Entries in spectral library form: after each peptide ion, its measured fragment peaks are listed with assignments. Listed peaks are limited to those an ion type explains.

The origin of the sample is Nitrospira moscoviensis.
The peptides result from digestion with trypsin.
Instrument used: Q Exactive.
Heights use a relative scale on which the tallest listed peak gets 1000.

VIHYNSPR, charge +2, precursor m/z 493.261
70.0656, Intensität 355 <imm. P>
72.0813, Intensität 354 <imm. V>
86.0967, Intensität 504 <imm. L/I>
110.0712, Intensität 1000 <imm. H>
112.0867, Intensität 86 <imm. R-NH3>
136.0751, Intensität 109 <imm. Y>
158.0920, Intensität 75 <y1-NH3>
175.1187, Intensität 215 <y1>
185.1643, Intensität 224 <a2>
251.1493, Intensität 109 <int. IH>
255.1446, Intensität 55 <y2-NH3>
272.1707, Intensität 196 <y2>
301.1290, Intensität 89 <int. HY>
350.2181, Intensität 86 <b3>
359.2024, Intensität 50 <y3>
387.1860, Intensität 494 <y6^2>
473.2447, Intensität 187 <y4>
636.3081, Intensität 546 <y5>
773.3655, Intensität 191 <y6>
ID confidence: secure, 99%

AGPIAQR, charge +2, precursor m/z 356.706
70.0654, Intensität 1000 <imm. P>
84.0443, Intensität 16 <imm. Q-NH3>
86.0964, Intensität 113 <imm. L/I>
101.0707, Intensität 93 <a2>
112.0863, Intensität 39 <imm. R-NH3>
127.0858, Intensität 228 <int. GP-CO>
129.0650, Intensität 133 <b2>
155.0803, Intensität 150 <int. GP>
158.0917, Intensität 29 <y1-NH3>
175.1179, Intensität 172 <y1>
183.1479, Intensität 489 <int. PI-CO>
200.1016, Intensität 31 <int. AQ>
211.1431, Intensität 84 <int. PI>
226.1171, Intensität 67 <b3>
268.1643, Intensität 21 <int. GPI>
286.1486, Intensität 39 <y2-NH3>
292.6771, Intensität 324 <y5^2>
303.1748, Intensität 59 <y2>
312.6751, Intensität 10 <y6-NH3^2>
321.1868, Intensität 18 <y6^2>
374.2119, Intensität 678 <y3>
487.2953, Intensität 433 <y4>
584.3481, Intensität 82 <y5>
641.3656, Intensität 30 <y6>
ID confidence: secure, 99%

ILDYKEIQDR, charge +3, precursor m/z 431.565
101.0712, Intensität 130 <imm. Q>
102.0548, Intensität 327 <imm. E>
129.1116, Intensität 94 <imm. R>
136.0751, Intensität 1000 <imm. Y>
158.0916, Intensität 163 <y1-NH3>
175.1182, Intensität 893 <y1>
199.1799, Intensität 423 <a2>
386.2004, Intensität 122 <y6-NH3^2>
394.7154, Intensität 297 <y6^2>
401.1742, Intensität 81 <y3-NH3>
418.2030, Intensität 205 <y3>
476.2451, Intensität 144 <y7^2>
531.2864, Intensität 496 <y4>
533.7574, Intensität 69 <y8^2>
536.2297, Intensität 68 <int. DYKE>
590.3016, Intensität 97 <y9^2>
642.3138, Intensität 151 <y5-H2O>
660.3280, Intensität 814 <y5>
788.4234, Intensität 339 <y6>
ID confidence: secure, 99%